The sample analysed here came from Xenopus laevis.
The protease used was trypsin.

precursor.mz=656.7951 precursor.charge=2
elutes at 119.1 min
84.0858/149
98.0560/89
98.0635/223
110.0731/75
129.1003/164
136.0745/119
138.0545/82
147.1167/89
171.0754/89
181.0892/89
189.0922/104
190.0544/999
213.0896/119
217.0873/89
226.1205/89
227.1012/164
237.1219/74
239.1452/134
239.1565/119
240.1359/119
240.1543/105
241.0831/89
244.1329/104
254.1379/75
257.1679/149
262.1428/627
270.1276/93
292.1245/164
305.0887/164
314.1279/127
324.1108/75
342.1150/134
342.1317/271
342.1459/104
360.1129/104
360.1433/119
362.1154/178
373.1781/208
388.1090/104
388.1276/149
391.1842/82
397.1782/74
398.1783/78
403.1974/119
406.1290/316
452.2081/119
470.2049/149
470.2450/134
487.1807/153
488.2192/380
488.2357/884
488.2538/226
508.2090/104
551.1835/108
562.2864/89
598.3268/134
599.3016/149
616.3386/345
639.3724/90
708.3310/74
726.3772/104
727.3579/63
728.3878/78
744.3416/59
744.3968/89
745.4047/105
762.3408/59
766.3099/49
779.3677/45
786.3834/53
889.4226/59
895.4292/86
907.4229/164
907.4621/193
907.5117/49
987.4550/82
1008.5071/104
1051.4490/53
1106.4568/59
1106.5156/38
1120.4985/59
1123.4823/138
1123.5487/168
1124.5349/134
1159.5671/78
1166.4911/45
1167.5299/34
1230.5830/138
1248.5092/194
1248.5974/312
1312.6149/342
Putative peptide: (+42.01)-M(+15.99)DTYQKPEDK
Probability correct: 0.99
PTMs: acetylation on the N-terminus and oxidation on M1
Elemental formula: C55H85N13O22S
Precursor error: +7.9 ppm
Bond coverage: 9 of 9
Fragment annotation: y1-H2O = 129.1003, imm(Y) = 136.0745, y1 = 147.1167, internal-DT-CO = 189.0922, b1 = 190.0544, internal-DT = 217.0873, internal-PE = 227.1012, b2-CH4SO = 241.0831, y2-H2O = 244.1329, internal-QK = 257.1679, y2 = 262.1428, b2 = 305.0887, b3-CH4SO = 342.1317, y3-H2O = 373.1781, b3-H2O = 388.1090, y3 = 391.1842, b3 = 406.1290, y4-H2O = 470.2450, y4 = 488.2357, internal-DTYQ = 508.2090, b4-H2O = 551.1835, y9^2 = 562.2864, y5-H2O = 598.3268, y5-NH3 = 599.3016, y5 = 616.3386, y6-H2O = 726.3772, y6-NH3 = 727.3579, y6 = 744.3968, y7-H2O = 889.4226, y7 = 907.4621, b8-CH4SO = 987.4550, y8 = 1008.5071, b8 = 1051.4490, y9-NH3 = 1106.5156, y9 = 1123.5487, y9 isotope = 1124.5349, b9 = 1166.4911